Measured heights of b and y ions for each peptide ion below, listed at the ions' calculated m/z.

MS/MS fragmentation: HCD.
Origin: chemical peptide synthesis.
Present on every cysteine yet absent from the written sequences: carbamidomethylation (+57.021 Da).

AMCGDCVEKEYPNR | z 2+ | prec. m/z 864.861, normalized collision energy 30
(175.119;11) y1
(203.085;9) b2
(289.162;3) y2
(363.116;11) b3
(386.215;57) y3
(420.137;2) b4
(535.164;9) b5
(549.278;60) y4
(597.782;22) y9^2
(655.296;7) y10^2
(678.321;32) y5
(683.806;19) y11^2
(695.195;6) b6
(763.822;100) y12^2
(794.263;6) b7
(806.416;36) y6
(829.342;28) y13^2
(923.306;5) b8
(935.458;43) y7
(1034.526;20) y8
(1051.401;2) b9
(1180.443;17) b10
(1194.557;23) y9
(1309.584;9) y10
(1343.506;12) b11
(1366.606;32) y11
(1526.636;17) y12
(1554.602;2) b13

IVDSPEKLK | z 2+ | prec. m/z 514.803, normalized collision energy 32
(147.113;5) y1
(213.160;32) b2
(260.197;3) y2
(307.697;2) y5^2
(328.187;8) b3
(351.213;4) y6^2
(388.292;7) y3
(408.727;4) y7^2
(415.219;2) b4
(458.261;14) y8^2
(517.334;2) y4
(614.387;22) y5
(701.419;29) y6
(769.409;3) b7
(816.446;100) y7
(882.493;2) b8
(915.515;23) y8

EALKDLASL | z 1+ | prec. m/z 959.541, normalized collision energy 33
(132.102;1) y1
(201.087;57) b2
(219.134;4) y2
(314.171;20) b3
(442.266;12) b4
(557.293;100) b5
(646.377;32) y6
(670.377;52) b6
(741.414;31) b7
(759.461;10) y7
(828.446;12) b8

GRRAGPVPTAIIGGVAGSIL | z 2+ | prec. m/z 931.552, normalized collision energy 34
(132.102;8) y1
(245.186;29) y2
(370.231;11) b3
(389.239;13) y4
(441.268;11) b4
(460.277;11) y5
(482.278;34) b10^2
(498.290;8) b5
(538.820;32) b11^2
(595.362;29) b12^2
(623.873;29) b13^2
(652.383;92) b14^2
(673.388;8) y8
(694.411;18) b7
(701.917;32) b15^2
(737.436;34) b16^2
(765.947;47) b17^2
(786.472;21) y9
(809.463;100) b18^2
(866.005;42) b19^2
(963.548;8) b10
(1071.641;8) y12
(1076.632;13) b11
(1168.694;8) y13

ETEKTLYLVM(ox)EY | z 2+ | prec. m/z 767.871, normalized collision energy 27
(182.081;15) y1
(231.098;4) b2
(311.124;14) y2
(360.140;3) b3
(433.219;1) b7^2
(458.159;100) y3
(488.235;5) b4
(489.761;11) b8^2
(539.295;13) b9^2
(557.228;22) y4
(588.305;1) y9^2
(589.283;8) b5
(612.813;7) b10^2
(670.312;10) y5
(677.334;1) b11^2
(702.367;16) b6
(833.375;8) y6
(865.430;26) b7
(978.514;41) b8
(1077.583;42) b9
(1175.602;3) y9
(1224.618;12) b10
(1304.644;3) y10
(1353.661;3) b11

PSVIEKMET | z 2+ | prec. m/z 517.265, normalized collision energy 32
(120.066;55) y1
(185.092;100) b2
(284.160;57) b3
(380.149;7) y3
(397.245;15) b4
(457.736;25) b8^2
(508.244;47) y4
(526.287;24) b5
(637.286;44) y5
(654.382;10) b6
(750.370;55) y6
(785.423;9) b7
(849.439;29) y7
(914.465;15) b8
(936.471;47) y8

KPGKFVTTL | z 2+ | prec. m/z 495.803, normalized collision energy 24
(132.102;10) y1
(226.155;11) b2
(233.150;45) y2
(283.176;3) b3
(329.208;1) b6^2
(334.197;12) y3
(379.732;10) b7^2
(411.271;6) b4
(430.255;70) b8^2
(431.755;36) y8^2
(433.266;1) y4
(558.340;3) b5
(580.334;3) y5
(657.408;25) b6
(708.429;2) y6
(758.456;41) b7
(765.451;16) y7
(859.504;11) b8
(862.503;100) y8

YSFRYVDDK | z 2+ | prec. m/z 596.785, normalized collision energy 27
(147.113;23) y1
(251.103;4) b2
(262.140;96) y2
(377.167;8) y3
(471.738;3) y7^2
(476.235;2) y4
(515.254;7) y8^2
(523.733;1) b8^2
(554.272;3) b4
(639.298;2) y5
(717.336;2) b5
(795.400;2) y6
(816.404;11) b6
(931.431;100) b7
(942.468;5) y7
(1029.500;6) y8
(1046.458;30) b8

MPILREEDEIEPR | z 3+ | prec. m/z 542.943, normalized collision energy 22
(229.101;4) b2
(272.172;13) y2
(342.185;4) b3
(401.214;3) y3
(435.231;3) b7^2
(492.745;3) b8^2
(514.298;3) y4
(557.266;4) b9^2
(586.781;4) y9^2
(613.808;2) b10^2
(643.323;16) y10^2
(678.329;7) b11^2
(699.865;29) y11^2
(748.391;100) y12^2
(758.368;2) y6
(1113.525;1) b9

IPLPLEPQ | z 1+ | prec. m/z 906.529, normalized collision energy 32
(147.076;14) y1
(211.144;44) b2
(244.129;100) y2
(324.228;20) b3
(373.172;8) y3
(421.281;19) b4
(534.365;11) b5
(583.309;44) y5
(663.408;53) b6
(696.393;4) y6
(793.445;7) y7

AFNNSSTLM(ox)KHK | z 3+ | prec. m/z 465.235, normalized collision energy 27
(219.113;15) b2
(284.172;5) y2
(333.156;1) b3
(412.267;1) y3
(430.737;3) y7^2
(474.253;8) y8^2
(531.274;18) y9^2
(559.302;2) y4
(588.296;100) y10^2
(661.830;24) y11^2
(672.386;2) y5
(773.434;3) y6
(860.466;4) y7
(947.498;5) y8

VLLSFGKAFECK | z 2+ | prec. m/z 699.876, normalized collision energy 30
(147.113;13) y1
(213.160;98) b2
(307.143;41) y2
(326.244;19) b3
(413.276;9) b4
(420.208;1) y7^2
(436.186;9) y3
(493.742;16) y8^2
(537.258;42) y9^2
(583.254;13) y4
(593.800;100) y10^2
(650.342;51) y11^2
(654.292;23) y5
(782.387;10) y6
(816.498;6) b8
(839.408;52) y7
(963.566;2) b9
(986.476;45) y8
(1073.508;99) y9
(1092.609;14) b10
(1186.593;70) y10
(1252.639;4) b11
(1299.677;2) y11